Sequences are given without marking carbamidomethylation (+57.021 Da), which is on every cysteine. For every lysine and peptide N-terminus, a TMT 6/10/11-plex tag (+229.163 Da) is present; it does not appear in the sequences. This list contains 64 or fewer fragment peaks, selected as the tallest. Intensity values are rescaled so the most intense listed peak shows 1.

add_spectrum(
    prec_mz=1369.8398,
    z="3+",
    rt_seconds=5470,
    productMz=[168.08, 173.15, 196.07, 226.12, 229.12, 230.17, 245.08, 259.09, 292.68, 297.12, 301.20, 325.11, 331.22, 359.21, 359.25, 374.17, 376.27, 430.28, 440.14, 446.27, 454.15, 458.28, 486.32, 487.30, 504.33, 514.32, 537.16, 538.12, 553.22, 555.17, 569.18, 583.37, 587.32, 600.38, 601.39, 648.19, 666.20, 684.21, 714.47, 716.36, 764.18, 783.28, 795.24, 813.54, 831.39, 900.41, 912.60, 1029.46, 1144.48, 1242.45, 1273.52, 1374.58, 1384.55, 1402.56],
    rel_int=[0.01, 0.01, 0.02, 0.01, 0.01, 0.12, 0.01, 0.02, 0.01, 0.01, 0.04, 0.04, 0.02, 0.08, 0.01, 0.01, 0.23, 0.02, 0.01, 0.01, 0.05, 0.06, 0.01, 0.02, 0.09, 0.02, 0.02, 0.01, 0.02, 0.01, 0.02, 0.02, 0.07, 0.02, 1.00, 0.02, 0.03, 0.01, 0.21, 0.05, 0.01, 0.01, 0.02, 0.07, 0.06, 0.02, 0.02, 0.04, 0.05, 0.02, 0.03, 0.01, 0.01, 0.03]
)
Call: EVEEDS[Phospho]EDEEM[Oxidation]S[Phospho]EDEEDDS[Phospho]S[Phospho]GEEVVIPQK
Assignment confidence: 0.98
PTMs: phosphorylation on S6, oxidation on M11, phosphorylation on S12, phosphorylation on S19 and phosphorylation on S20 | Share of listed intensity explained: 85% | Bonds covered: 12 of 28 | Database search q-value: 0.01 | Species: Homo sapiens
Assigned peaks: 376.27 = y1+, 504.33 = y2+, 601.39 = y3+, 301.20 = y3++, 714.47 = y4+, 813.54 = y5+, 912.60 = y6+, 359.21 = b1+, 458.28 = b2+, 587.32 = b3+, 716.36 = b4+, 831.39 = b5+, 1242.45 = b8+, 359.25 = y1-NH3+, 486.32 = y2-H2O+, 487.30 = y2-NH3+, 583.37 = y3-H2O+, 292.68 = y3-NH3++, 900.41 = b6-H3PO4+, 1029.46 = b7-H3PO4+, 1144.48 = b8-H3PO4+, 1273.52 = b9-H3PO4+, 1402.56 = b10-H3PO4+, 331.22 = a1+, 430.28 = a2+, 226.12 = int PQ, 229.12 = int VE, 245.08 = int ED, 259.09 = int EE, 230.17 = whole tag

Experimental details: Taxonomy: Homo sapiens. Recorded for this sample: material: biliary tract cancer cells; strain: KKU-100; time: 15 min; extract: Fe(III)-IMAC phosphopeptide enrichment. The protease here was trypsin. Spectrometer: Q Exactive.